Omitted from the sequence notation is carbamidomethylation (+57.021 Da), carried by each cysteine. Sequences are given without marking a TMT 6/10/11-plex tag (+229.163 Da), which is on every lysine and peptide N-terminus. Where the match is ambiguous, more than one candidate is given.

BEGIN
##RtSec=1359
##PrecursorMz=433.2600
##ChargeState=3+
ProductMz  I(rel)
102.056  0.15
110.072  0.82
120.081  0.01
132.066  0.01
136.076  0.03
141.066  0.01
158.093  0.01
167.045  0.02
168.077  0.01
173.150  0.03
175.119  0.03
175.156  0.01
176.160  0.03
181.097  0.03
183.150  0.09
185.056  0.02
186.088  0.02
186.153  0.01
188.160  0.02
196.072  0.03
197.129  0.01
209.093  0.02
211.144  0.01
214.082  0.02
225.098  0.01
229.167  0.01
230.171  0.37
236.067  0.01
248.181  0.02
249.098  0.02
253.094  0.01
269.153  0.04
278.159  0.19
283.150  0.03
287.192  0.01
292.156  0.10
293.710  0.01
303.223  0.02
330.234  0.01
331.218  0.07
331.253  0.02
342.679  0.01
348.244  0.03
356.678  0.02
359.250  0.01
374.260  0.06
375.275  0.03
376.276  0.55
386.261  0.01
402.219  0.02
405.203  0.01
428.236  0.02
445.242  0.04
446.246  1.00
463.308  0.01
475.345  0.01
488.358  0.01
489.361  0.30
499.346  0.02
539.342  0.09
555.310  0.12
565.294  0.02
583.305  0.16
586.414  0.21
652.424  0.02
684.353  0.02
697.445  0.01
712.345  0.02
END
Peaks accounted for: 376.276 y1, 489.361 y2, 586.414 y3, 293.710 y3++, 331.218 b1, 446.246 b2, 583.305 b3, 292.156 b3++, 712.345 b4, 356.678 b4++, 405.203 b5++, 359.250 y1-NH3, 697.445 y4-H2O, 428.236 b2-H2O, 565.294 b3-H2O, 283.150 b3-H2O++, 303.223 a1, 555.310 a3, 684.353 a4, 183.150 internal-PL-CO, 211.144 internal-PL, 225.098 internal-DH-CO, 253.094 internal-DH, 102.056 imm(E), 110.072 imm(H), 230.171 tag ion
Match: TDHEPLK, 90%
Mods: only the fixed ones
Formula: C52[13C]8H98N12[15N]2O17
Mass error: +10.6 ppm
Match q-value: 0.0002
Protein match: Cytoplasmic polyadenylation element-binding protein 3 (Cpeb3, Q7TN99)
Neutral mass: 1296.758 Da
Residues whose order the peaks leave open: none

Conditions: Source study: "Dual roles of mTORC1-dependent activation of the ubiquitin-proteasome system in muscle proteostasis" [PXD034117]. Derived from Mus musculus. Experimental condition: material: skeletal muscle. The peptides come from proteins digested with trypsin. For these measurements the instrument was Q Exactive HF.